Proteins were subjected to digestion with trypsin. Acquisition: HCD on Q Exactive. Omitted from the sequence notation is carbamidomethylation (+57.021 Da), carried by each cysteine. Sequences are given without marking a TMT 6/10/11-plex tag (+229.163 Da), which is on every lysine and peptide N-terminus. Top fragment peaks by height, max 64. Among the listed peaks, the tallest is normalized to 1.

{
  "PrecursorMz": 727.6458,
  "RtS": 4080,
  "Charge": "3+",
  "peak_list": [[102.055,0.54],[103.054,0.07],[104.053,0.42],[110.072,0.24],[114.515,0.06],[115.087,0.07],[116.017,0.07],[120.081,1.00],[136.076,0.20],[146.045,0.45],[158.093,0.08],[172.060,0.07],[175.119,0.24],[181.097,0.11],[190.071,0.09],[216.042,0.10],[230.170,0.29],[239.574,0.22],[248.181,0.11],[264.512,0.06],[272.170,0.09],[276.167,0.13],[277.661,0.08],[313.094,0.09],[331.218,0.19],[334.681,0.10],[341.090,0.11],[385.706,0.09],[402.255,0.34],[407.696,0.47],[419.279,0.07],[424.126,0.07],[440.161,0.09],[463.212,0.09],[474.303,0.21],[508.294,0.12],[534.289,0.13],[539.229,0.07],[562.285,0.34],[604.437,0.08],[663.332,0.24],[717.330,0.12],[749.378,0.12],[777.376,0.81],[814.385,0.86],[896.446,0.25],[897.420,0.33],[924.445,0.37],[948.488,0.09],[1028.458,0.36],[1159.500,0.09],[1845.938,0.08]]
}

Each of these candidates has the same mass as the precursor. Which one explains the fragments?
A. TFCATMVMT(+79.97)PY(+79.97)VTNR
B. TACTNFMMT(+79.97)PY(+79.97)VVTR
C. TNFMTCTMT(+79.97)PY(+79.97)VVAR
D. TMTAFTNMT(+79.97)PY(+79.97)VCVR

The answer is B.

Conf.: 0.99
Labelled peaks:
120.081,imm F
814.385,y6
777.376,b5
407.696,y6^2
104.053,imm M
924.445,b6
1028.458,y8-98
562.285,b3
402.255,b2
897.420,y7-98
230.170,tag ion
896.446,a6
663.332,b4
175.119,y1
474.303,y4
136.076,imm Y
331.218,b1
276.167,y2
534.289,a3
749.378,a5
717.330,y5
341.090,internal PY(+79.97)
216.042,imm Y(ph)
1159.500,y9-98
440.161,internal PY(+79.97)V
313.094,internal PY(+79.97)-28
158.093,y1-17
539.229,internal PY(+79.97)VV